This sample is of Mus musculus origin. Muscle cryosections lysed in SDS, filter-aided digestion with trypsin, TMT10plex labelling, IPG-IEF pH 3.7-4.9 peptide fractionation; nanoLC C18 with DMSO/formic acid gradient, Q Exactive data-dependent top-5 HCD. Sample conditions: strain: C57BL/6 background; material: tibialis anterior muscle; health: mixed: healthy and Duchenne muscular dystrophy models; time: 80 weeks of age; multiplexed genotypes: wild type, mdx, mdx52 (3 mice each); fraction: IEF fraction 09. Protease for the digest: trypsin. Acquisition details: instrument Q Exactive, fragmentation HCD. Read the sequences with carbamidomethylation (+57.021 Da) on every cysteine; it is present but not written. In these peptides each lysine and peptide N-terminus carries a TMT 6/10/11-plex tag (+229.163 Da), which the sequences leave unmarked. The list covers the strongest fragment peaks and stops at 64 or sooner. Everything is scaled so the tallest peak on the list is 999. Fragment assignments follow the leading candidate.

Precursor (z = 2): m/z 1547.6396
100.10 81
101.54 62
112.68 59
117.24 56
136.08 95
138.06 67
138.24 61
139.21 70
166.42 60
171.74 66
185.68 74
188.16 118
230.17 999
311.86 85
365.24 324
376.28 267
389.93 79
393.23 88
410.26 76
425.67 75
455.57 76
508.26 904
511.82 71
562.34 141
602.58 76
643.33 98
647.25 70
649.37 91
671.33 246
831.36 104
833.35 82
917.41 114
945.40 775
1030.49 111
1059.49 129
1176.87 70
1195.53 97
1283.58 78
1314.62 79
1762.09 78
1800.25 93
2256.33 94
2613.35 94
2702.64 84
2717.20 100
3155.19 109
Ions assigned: y1 +K 376.28; y3 +GE 562.34; y4 +S 649.37; b1 +Y 393.23; b2 +D 508.26; b3 +Y 671.33; b4 +C 831.36; b5 +N 945.40; a1 365.24; a3 643.33; a5 917.41; immonium Y 136.08; whole tag 230.17
Leading candidate: YDYCNIPECEEECMYCSGEK
Confidence in the match: probable, 90%
Formula: C123[13C]8H194N28[15N]2O46S5; Monoisotopic mass: 3093.2576 Da; Error: +2.3 ppm; Matched intensity: 61%; Cleavages seen: 8 of 19; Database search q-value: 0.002; Precursor neutral mass: 3093.265 Da